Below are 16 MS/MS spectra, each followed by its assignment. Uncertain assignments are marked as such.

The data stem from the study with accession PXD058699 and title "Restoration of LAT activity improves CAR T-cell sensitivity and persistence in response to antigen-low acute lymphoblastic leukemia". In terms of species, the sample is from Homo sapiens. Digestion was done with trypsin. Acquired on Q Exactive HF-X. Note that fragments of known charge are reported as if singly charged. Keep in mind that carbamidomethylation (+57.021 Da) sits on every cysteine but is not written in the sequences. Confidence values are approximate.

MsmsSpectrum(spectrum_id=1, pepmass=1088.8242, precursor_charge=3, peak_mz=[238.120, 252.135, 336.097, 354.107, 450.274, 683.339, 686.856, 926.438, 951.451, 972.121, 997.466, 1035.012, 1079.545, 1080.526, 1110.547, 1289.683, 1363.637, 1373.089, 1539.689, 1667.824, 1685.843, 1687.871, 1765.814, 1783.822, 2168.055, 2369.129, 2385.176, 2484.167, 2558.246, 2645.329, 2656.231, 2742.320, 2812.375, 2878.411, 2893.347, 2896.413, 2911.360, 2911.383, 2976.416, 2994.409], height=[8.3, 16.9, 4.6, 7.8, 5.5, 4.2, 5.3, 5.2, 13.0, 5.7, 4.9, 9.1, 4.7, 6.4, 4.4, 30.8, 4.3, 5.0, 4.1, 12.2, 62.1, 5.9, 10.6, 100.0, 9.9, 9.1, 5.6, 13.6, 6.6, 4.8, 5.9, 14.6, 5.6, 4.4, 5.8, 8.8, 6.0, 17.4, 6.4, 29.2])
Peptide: ATT[Phospho]PASTANSDVATIPTDT[Phospho]PLKEENEGFVK - 70% or AT[Phospho]TPASTANSDVATIPTDT[Phospho]PLKEENEGFVK - 15% or anything else - 15%
Localization is not certain.
Matched peaks for the first candidate: 336.10: b3-H2O; 354.11: b3; 450.27: y4; 683.34: b8-H3PO4; 686.86: y12-H3PO4++; 951.45: y8; 1035.01: y18++; 1079.55: y9; 1289.68: y11; 1363.64: y25-NH3++; 1685.84: y15-H3PO4; 1765.81: y15-H2O; 1783.82: y15; 2168.06: y19; 2484.17: y22; 2558.25: y24-H3PO4; 2645.33: y25-H3PO4; 2656.23: y24; 2893.35: y27-H2O; 2911.36: y27; 2994.41: y28-H3PO4

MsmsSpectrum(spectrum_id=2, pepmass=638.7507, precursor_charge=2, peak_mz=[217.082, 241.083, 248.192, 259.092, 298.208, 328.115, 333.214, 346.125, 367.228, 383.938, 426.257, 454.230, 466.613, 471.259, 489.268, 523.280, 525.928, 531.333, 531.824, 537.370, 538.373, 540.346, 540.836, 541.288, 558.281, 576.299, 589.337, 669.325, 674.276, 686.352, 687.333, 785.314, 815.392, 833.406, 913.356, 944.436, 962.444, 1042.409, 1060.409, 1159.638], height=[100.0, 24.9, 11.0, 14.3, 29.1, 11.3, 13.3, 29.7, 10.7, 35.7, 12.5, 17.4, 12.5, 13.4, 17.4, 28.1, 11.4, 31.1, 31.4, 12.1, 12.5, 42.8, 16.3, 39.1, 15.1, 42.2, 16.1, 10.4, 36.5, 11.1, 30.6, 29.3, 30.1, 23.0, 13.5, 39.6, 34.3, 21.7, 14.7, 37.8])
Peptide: SEEEQSSS[Phospho]SVK - 50% or SEEEQSS[Phospho]SSVK - 30% or SEEEQSSSS[Phospho]VK - 10%
Localization is not certain.
Matched peaks for the first candidate: 217.08: b2; 328.12: b3-H2O; 333.21: y3; 346.13: b3; 489.27: y5-H3PO4; 576.30: y6-H3PO4; 674.28: y6; 785.31: y7-NH3; 833.41: y8-H3PO4; 962.44: y9-H3PO4; 1042.41: y9-H2O

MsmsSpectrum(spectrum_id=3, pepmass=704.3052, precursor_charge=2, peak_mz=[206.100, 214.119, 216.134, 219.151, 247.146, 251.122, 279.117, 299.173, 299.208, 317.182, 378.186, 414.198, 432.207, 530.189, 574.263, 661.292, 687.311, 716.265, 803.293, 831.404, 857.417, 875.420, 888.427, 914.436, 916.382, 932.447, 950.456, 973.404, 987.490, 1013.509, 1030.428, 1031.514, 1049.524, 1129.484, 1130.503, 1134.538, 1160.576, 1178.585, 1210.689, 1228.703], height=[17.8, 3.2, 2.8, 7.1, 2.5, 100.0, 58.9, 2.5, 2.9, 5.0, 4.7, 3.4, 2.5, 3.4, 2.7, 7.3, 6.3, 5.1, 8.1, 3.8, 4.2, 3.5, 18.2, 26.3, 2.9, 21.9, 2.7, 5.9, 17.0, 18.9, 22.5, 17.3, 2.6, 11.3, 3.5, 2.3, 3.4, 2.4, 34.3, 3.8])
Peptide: MFVGGLSWDTS[Phospho]K - 75% or MFVGGLSWDT[Phospho]SK - 25%
Localization is not certain.
Matched peaks for the first candidate: 214.12: internal VGG; 216.13: y2-H3PO4; 219.15: internal FV-CO; 247.15: internal FV; 251.12: a2; 279.12: b2; 317.18: y3-H3PO4; 378.19: b3; 432.21: y4-H3PO4; 530.19: y4; 716.27: y5; 803.29: y6; 875.42: y8-H3PO4; 916.38: y7; 932.45: y9-H3PO4; 973.40: y8; 1030.43: y9; 1031.51: y10-H3PO4; 1129.48: y10; 1178.59: y11-H3PO4

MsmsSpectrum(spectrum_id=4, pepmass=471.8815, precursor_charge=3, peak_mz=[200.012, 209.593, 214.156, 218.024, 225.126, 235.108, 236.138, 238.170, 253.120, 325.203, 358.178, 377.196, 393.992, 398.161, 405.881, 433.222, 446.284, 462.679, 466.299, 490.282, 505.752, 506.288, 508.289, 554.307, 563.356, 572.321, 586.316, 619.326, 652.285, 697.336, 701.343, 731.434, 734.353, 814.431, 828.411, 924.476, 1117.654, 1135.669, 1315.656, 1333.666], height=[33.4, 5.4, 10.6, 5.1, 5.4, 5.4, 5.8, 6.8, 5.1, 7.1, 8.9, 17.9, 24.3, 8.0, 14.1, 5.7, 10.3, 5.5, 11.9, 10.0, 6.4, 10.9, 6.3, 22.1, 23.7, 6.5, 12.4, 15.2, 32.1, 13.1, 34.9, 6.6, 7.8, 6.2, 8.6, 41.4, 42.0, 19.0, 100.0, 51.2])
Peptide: RRS[Phospho]AEDELAMR - 90%
PTMs: phosphorylation on S3
Share of listed intensity explained: 12%
Order not fixed by the main ion series: R1-E5, A9-R11
Matched peaks: 377.20: y3; 398.16: b6++; 462.68: b7++; 490.28: y4; 505.75: b9-H3PO4++; 619.33: y5; 697.34: b6-H3PO4; 734.35: y6

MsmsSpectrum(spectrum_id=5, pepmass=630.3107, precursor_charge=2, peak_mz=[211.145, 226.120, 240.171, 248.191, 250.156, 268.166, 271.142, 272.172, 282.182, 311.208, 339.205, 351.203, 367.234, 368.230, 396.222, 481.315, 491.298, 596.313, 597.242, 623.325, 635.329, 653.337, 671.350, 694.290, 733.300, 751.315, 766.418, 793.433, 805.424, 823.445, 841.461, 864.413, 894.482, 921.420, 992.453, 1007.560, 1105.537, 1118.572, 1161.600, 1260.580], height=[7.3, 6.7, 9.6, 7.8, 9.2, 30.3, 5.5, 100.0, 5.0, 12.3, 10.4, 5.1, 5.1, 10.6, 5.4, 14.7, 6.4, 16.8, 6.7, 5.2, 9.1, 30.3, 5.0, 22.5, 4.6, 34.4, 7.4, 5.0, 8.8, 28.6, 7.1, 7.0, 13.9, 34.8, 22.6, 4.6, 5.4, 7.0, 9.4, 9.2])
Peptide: GPLAGLGPGST[Phospho]PR - 90% or GPLAGLGPGS[Phospho]TPR - 10%
Localization is not certain.
PTMs: phosphorylation on T11
Share of listed intensity explained: 80%
Order not fixed by the main ion series: G1-P2, G9-T11, P12-R13
Matched peaks for the first candidate: 211.15: internal PL; 240.17: a3; 250.16: b3-H2O; 268.17: b3; 272.17: y2; 282.18: internal PLA; 311.21: a4; 339.21: b4; 368.23: a5; 396.22: b5; 491.30: b6-H2O; 596.31: y6-H3PO4; 597.24: y5; 653.34: y7-H3PO4; 694.29: y6; 733.30: y7-H2O; 751.32: y7; 766.42: y8-H3PO4; 823.45: y9-H3PO4; 864.41: y8; 894.48: y10-H3PO4; 921.42: y9; 992.45: y10; 1007.56: y11-H3PO4; 1105.54: y11

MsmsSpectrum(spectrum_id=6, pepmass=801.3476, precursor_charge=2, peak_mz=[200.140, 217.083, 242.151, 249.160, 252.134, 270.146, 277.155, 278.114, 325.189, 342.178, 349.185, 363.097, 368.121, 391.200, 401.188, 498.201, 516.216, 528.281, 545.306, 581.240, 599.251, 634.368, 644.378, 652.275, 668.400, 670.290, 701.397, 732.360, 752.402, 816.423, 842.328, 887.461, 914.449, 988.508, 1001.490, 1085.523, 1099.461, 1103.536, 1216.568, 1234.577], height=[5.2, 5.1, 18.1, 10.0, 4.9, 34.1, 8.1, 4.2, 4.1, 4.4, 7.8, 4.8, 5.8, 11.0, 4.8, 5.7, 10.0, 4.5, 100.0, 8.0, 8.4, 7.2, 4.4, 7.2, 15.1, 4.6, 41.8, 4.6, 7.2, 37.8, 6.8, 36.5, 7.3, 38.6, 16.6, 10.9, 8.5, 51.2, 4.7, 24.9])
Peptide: SS[Phospho]LMDTADGVPVSSR - 70% or S[Phospho]SLMDTADGVPVSSR - 30%
Localization is not certain.
Matched peaks for the first candidate: 217.08: internal DT; 270.15: b3-H3PO4; 349.19: y3; 368.12: b3; 401.19: b4-H3PO4; 516.22: b5-H3PO4; 528.28: y5-NH3; 545.31: y5; 644.38: y6; 701.40: y7; 816.42: y8; 887.46: y9; 988.51: y10; 1085.52: y11-H2O; 1103.54: y11; 1216.57: y12-H2O; 1234.58: y12

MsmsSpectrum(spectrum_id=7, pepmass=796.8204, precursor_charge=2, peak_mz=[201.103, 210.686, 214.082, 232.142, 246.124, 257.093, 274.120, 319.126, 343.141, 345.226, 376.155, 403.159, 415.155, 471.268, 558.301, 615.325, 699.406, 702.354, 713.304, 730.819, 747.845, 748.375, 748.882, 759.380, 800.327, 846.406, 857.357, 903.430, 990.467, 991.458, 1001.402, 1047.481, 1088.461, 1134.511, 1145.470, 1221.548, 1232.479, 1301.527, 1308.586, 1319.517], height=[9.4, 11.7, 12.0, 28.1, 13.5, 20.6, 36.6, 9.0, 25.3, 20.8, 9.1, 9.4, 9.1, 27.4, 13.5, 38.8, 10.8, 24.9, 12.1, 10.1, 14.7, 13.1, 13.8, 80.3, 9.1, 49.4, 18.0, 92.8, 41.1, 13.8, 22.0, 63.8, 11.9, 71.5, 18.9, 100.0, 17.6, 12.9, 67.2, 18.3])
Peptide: WSSSGSGSGSGSGS[Phospho]LGR - 90% or WSSSGSGSGSGS[Phospho]GSLGR - 5%
Localization is not certain.
PTMs: phosphorylation on S14
Share of listed intensity explained: 87%
Order not fixed by the main ion series: W1-S2, G7-S8, G11-S14, G16-R17
Matched peaks for the first candidate: 232.14: y2; 246.12: a2; 274.12: b2; 319.13: internal SSSG; 343.14: b3-H2O; 345.23: y3; 471.27: y5-H3PO4; 558.30: y6-H3PO4; 615.33: y7-H3PO4; 702.35: y8-H3PO4; 713.30: y7; 747.85: precursor-H3PO4++; 759.38: y9-H3PO4; 800.33: y8; 846.41: y10-H3PO4; 857.36: y9; 903.43: y11-H3PO4; 990.47: y12-H3PO4; 1001.40: y11; 1047.48: y13-H3PO4; 1088.46: y12; 1134.51: y14-H3PO4; 1145.47: y13; 1221.55: y15-H3PO4; 1232.48: y14; 1301.53: y15-H2O; 1308.59: y16-H3PO4; 1319.52: y15

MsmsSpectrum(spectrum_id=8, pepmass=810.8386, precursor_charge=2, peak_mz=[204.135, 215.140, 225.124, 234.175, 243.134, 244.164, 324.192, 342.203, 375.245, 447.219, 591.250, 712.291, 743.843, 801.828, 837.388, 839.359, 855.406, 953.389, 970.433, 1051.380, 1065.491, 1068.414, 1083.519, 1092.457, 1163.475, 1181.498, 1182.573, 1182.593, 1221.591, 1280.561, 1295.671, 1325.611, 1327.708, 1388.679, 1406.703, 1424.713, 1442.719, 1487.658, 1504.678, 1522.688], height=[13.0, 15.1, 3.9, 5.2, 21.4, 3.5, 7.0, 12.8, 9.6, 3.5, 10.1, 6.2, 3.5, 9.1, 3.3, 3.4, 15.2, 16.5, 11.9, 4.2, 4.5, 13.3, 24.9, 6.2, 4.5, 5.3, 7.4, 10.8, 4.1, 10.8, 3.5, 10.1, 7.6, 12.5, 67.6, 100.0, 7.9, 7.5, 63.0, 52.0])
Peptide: ELVLDNS[Phospho]RS[Phospho]NEGK - 99%
PTMs: phosphorylation on S7 and phosphorylation on S9
Share of listed intensity explained: 24%
Order not fixed by the main ion series: E1-L2, L4-S9, N10-E11, G12-K13
Matched peaks: 204.14: y2; 215.14: a2; 225.12: b2-H2O; 243.13: b2; 324.19: b3-H2O; 342.20: b3; 447.22: y4; 591.25: y10-H3PO4++; 801.83: precursor-H2O++; 953.39: y8-H3PO4; 1068.41: y9-H3PO4; 1181.50: y10-H3PO4; 1280.56: y11-H3PO4

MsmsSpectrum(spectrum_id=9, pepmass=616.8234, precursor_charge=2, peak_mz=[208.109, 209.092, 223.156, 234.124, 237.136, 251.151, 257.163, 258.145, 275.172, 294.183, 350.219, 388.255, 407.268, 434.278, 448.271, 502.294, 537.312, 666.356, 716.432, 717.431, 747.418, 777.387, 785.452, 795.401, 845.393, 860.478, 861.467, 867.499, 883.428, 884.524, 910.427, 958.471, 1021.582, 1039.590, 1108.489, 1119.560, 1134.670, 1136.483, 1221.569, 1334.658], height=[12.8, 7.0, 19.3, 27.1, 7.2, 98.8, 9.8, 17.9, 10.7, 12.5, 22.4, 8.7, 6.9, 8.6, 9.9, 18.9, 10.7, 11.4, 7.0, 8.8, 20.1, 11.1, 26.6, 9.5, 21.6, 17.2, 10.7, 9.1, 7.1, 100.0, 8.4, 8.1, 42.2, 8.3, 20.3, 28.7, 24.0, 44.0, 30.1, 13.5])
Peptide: LHVS[Phospho]TINLQK - 98%
PTMs: phosphorylation on S4
Share of listed intensity explained: 60%
Order not fixed by the main ion series: T5-I6, Q9-K10
Matched peaks: 223.16: a2; 237.14: internal HV; 251.15: b2; 257.16: y2-H2O; 258.15: y2-NH3; 275.17: y2; 350.22: b3; 388.26: y3; 502.29: y4; 716.43: y6; 747.42: b7-H3PO4; 785.45: y7-H3PO4; 845.39: b7; 883.43: y7; 884.52: y8-H3PO4; 958.47: b8; 1021.58: y9-H3PO4; 1119.56: y9

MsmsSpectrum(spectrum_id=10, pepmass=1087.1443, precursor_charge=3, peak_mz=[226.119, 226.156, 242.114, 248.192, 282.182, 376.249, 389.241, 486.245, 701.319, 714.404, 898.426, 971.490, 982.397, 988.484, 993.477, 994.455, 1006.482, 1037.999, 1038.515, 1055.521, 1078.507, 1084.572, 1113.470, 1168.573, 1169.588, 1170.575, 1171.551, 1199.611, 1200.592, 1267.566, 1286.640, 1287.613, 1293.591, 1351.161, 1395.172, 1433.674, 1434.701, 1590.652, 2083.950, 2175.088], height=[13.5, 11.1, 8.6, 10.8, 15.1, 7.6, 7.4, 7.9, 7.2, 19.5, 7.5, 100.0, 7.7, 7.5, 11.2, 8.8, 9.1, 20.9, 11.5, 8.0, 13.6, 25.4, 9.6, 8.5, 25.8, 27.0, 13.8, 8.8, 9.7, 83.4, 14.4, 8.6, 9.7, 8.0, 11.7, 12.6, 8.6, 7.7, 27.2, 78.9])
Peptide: STADSGGEGLETAPKS[Phospho]EEFSDLPCPVEEIK - 55% or S[Phospho]TADSGGEGLETAPKSEEFSDLPCPVEEIK - 10% or STADSGGEGLET[Phospho]APKSEEFSDLPCPVEEIK - 10% or STADS[Phospho]GGEGLETAPKSEEFSDLPCPVEEIK - 5% or anything else - 20%
Localization is not certain.
Matched peaks for the first candidate: 242.11: b3-H2O; 389.24: y3; 486.25: y8++; 701.32: b15++; 714.40: y6; 971.49: y8; 993.48: y17-H3PO4++; 1084.57: y9; 1199.61: y10; 1200.59: y21-H3PO4++; 1286.64: y11; 1433.67: y12; 2083.95: y17

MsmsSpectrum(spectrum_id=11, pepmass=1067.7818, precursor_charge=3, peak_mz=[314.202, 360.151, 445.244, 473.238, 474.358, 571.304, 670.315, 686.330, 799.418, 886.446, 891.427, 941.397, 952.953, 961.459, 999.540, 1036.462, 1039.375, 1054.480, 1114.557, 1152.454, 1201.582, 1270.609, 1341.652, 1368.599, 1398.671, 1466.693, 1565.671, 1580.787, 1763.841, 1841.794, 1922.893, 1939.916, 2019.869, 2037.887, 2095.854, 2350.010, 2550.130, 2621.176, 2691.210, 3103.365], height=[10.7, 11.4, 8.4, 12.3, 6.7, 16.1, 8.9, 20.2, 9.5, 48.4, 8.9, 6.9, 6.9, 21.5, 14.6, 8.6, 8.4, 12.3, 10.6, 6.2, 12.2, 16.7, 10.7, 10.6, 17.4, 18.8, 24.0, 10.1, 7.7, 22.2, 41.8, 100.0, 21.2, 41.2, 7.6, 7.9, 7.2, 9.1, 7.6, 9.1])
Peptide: ALEAAS[Phospho]LSQHPPSLCISDS[Phospho]EEEEEERK - 10% or ALEAASLSQHPPSLCIS[Phospho]DS[Phospho]EEEEEERK - 10% or ALEAASLSQHPPS[Phospho]LCISDS[Phospho]EEEEEERK - 10% or ALEAAS[Phospho]LSQHPPSLCIS[Phospho]DSEEEEEERK - 5% or anything else - 65%
Localization is not certain.
Matched peaks for the first candidate: 1565.67: y26++; 2095.85: y17-H2O

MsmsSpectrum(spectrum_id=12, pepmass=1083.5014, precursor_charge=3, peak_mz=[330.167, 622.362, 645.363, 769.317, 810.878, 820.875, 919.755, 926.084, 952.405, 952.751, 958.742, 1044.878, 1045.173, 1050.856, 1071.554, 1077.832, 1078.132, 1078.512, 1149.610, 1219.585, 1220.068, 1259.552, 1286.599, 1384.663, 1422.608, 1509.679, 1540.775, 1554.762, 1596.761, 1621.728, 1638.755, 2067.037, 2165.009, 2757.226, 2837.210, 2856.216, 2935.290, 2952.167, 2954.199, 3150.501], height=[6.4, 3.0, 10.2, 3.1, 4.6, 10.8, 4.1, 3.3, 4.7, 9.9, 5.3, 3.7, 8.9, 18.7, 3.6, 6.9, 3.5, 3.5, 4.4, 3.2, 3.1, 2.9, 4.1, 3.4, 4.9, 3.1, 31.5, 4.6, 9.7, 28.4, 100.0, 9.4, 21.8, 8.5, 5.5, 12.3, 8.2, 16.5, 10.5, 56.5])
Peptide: TIDLGAAAHYTGDKAS[Phospho]PDQNASTHTPQSSVK - 60% or anything else - 40%
Matched peaks: 330.17: b3; 645.36: y6; 1050.86: precursor-H3PO4+++; 1071.55: y10; 1077.83: precursor-NH3+++; 1219.59: y23-H3PO4++; 1259.55: y23-H2O++; 1286.60: b13; 1384.66: y13; 1554.76: b16-H3PO4; 1596.76: y15

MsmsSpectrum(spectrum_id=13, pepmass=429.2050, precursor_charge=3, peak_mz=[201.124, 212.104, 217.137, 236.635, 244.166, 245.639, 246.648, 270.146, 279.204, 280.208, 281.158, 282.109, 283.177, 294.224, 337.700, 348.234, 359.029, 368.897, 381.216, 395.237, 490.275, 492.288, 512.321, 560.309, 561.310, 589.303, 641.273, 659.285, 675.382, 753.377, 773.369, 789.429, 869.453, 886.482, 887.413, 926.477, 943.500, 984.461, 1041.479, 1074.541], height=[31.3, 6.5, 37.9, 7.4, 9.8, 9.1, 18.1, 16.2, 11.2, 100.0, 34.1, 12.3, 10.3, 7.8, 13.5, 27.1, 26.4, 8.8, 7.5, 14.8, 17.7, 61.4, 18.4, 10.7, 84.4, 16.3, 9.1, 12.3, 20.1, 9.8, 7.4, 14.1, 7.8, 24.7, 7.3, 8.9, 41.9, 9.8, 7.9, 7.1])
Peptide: IMGPNYT[Phospho]PGKK - 99%
PTMs: phosphorylation on T7
Share of listed intensity explained: 27%
Order not fixed by the main ion series: I1-M2, Y6-K11
Matched peaks: 217.14: a2; 283.18: internal PGK; 512.32: y5-H3PO4; 659.29: b6-NH3; 675.38: y6-H3PO4; 773.37: y6; 789.43: y7-H3PO4; 886.48: y8-H3PO4; 887.41: y7; 943.50: y9-H3PO4; 984.46: y8; 1041.48: y9; 1074.54: y10-H3PO4

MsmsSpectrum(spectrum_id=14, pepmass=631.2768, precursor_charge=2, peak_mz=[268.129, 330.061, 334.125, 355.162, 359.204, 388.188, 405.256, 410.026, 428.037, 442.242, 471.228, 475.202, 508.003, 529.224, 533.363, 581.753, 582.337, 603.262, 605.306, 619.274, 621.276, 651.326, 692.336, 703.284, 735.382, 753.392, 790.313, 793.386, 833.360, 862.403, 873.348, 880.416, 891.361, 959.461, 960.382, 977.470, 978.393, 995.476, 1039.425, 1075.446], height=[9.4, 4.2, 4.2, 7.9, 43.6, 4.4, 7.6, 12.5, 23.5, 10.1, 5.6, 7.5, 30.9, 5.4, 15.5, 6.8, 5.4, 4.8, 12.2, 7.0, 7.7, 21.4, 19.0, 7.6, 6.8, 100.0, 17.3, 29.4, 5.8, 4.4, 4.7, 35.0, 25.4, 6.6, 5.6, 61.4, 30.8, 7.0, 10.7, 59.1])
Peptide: VSPSTSYT[Phospho]PSR - 98%
PTMs: phosphorylation on T8
Share of listed intensity explained: 53%
Order not fixed by the main ion series: V1-S2, Y7-T8, P9-R11
Matched peaks: 359.20: y3; 442.24: y4-H3PO4; 529.22: y9-H2O++; 605.31: y5-H3PO4; 692.34: y6-H3PO4; 703.28: y5; 790.31: y6; 793.39: y7-H3PO4; 873.35: y7-H2O; 880.42: y8-H3PO4; 891.36: y7; 960.38: y8-H2O; 977.47: y9-H3PO4; 978.39: y8; 1075.45: y9

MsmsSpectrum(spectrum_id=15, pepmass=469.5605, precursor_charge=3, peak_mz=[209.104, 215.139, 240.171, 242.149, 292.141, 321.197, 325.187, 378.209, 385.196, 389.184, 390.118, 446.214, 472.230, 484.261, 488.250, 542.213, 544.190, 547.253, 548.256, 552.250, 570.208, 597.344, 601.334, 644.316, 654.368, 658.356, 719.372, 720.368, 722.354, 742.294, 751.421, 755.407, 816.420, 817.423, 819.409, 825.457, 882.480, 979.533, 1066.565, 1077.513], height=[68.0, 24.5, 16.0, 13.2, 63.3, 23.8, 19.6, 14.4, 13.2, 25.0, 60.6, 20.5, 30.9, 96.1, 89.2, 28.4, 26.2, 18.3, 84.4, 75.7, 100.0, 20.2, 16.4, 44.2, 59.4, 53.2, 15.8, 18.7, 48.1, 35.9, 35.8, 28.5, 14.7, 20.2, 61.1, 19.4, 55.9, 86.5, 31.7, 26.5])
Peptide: EISPGS[Phospho]GPGEIRK - 70% or EIS[Phospho]PGSGPGEIRK - 15%
Localization is not certain.
Matched peaks for the first candidate: 215.14: a2; 825.46: y8-H3PO4; 882.48: y9-H3PO4; 979.53: y10-H3PO4; 1066.57: y11-H3PO4; 1077.51: y10

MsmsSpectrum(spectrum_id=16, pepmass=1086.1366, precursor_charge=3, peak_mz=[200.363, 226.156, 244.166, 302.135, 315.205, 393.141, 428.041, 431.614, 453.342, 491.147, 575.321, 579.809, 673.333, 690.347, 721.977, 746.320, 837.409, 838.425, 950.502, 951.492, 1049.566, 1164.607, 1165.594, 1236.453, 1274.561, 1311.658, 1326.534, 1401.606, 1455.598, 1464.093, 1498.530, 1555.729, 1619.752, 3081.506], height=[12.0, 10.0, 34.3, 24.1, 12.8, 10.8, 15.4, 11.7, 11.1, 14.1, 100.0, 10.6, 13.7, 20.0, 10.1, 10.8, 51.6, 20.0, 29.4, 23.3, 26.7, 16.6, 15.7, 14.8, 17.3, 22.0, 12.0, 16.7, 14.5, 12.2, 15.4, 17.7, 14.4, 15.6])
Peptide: SVDYNMPRS[Phospho]PVEMDEDFDVIFDPYAPK - 90% or SVDY[Phospho]NMPRSPVEMDEDFDVIFDPYAPK - 10%
Localization is not certain.
PTMs: phosphorylation on S9
Share of listed intensity explained: 63%
Order not fixed by the main ion series: S1-D3, Y4-V11, M13-D14, E15-D16, P23-Y24, P26-K27
Matched peaks for the first candidate: 226.16: y2-H2O; 244.17: y2; 302.14: b3; 315.21: y3; 393.14: internal DYN; 491.15: internal MDED; 575.32: y5; 690.35: y6; 746.32: internal PRS[Phospho]PVE; 837.41: y7; 950.50: y8; 1049.57: y9; 1164.61: y10; 1311.66: y11; 1326.53: b11; 1455.60: b12; 1555.73: y13